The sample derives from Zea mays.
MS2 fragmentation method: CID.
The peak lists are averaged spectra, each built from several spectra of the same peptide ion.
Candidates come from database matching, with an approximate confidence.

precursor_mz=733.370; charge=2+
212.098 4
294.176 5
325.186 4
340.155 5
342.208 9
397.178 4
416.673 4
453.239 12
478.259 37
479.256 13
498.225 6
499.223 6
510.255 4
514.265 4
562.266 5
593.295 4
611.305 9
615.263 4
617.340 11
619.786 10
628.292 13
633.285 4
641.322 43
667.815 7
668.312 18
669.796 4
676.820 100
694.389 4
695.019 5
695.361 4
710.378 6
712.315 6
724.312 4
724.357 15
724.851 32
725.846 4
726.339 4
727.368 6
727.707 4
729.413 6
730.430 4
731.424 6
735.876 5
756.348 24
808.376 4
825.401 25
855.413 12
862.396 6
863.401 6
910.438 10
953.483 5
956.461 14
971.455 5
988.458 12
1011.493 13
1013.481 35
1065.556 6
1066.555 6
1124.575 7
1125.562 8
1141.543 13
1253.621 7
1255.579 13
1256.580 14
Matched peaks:
y2 +FK	294.176
y4 +PS	478.259
y5 +Y	641.322
y6 +D	756.348
y7 +V	855.413
y8 +T	956.461
y9 +G	1013.481
y10 +Q	1141.543
y11 +N	1255.579
y11^2+	628.292
y12^2+ +P	676.820
b3 +LPN	325.186
b4 +Q	453.239
b5 +G	510.255
b6 +T	611.305
b7 +V	710.378
b8 +D	825.401
b9 +Y	988.458
y10-H2O^2+	562.266
y11-NH3^2+	619.786
y12-H2O^2+	667.815
y12-NH3^2+	668.312
b6-H2O	593.295
b8-NH3	808.376
p-H2O^2+	724.357
p-NH3^2+	724.851
int. PN	212.098
int. PNQ	340.155
int. PNQG	397.178
int. PNQGT	498.225
y4 M+1	479.256
y11 M+1	1256.580
Best match: LPNQGTVDYPSFK
Confidence in the match: very strong, 99%
Modifications: none; Formula: C67H100N16O21; Order taken from the database: P10-S11, F12-K13